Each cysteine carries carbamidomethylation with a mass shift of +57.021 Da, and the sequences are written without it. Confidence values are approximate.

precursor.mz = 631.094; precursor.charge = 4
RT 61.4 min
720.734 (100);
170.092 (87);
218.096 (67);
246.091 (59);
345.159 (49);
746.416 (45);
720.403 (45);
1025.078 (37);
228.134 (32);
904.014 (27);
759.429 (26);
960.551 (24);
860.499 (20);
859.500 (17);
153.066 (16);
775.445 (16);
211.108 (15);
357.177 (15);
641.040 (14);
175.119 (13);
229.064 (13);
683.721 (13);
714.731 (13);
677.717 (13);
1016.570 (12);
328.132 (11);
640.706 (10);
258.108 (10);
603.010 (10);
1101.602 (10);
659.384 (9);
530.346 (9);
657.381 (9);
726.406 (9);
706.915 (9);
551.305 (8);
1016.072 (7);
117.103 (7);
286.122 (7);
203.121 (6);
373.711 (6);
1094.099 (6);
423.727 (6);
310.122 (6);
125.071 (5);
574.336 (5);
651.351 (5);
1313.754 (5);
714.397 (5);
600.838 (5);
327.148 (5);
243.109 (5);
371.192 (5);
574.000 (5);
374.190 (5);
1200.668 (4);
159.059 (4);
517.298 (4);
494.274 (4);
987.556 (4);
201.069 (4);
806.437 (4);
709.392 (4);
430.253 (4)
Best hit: NMVQELSGLHVLVNQLSENLKR
Probability correct: 99%
Modifications: none
Molecular formula: C108H185N33O34S
Explained intensity: 64%
Bond coverage: 17 of 21
Protein: Thrombospondin-2 (THBS2, P35442)
Position in protein: 275-296
Organism: Homo sapiens
Precursor neutral mass: 2520.347 Da
Order taken from the database: N1-M2, G8-L9, N19-K21
Annotated peaks:
218.096 a_2
246.091 b_2
345.159 b_3
746.416 y_6
1025.078 y_18²⁺
228.134 int VQ
904.014 y_16²⁺
759.429 y_20³⁺
960.551 y_17²⁺
860.499 y_15²⁺
859.500 y_7
775.445 y_13²⁺
357.177 int VQE
641.040 y_17³⁺ isotope
175.119 y_1
229.064 b_2-NH3
683.721 y_18³⁺
1016.570 y_18-NH3²⁺
328.132 b_3-NH3
640.706 y_17³⁺
258.108 int QE
603.010 y_16³⁺
1101.602 y_9
659.384 y_5
530.346 y_4
657.381 y_11²⁺
726.406 y_19³⁺
706.915 y_12²⁺
551.305 y_9²⁺
1016.072 y_18-H2O²⁺
373.711 y_6²⁺
574.336 y_15³⁺ isotope
1313.754 y_11
600.838 y_10²⁺
327.148 b_3-H2O
243.109 int NQ
371.192 int QEL
574.000 y_15³⁺
1200.668 y_10
517.298 y_13³⁺
987.556 y_8
430.253 y_7²⁺

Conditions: The sample under study is from Homo sapiens. Fragmentation technique: HCD.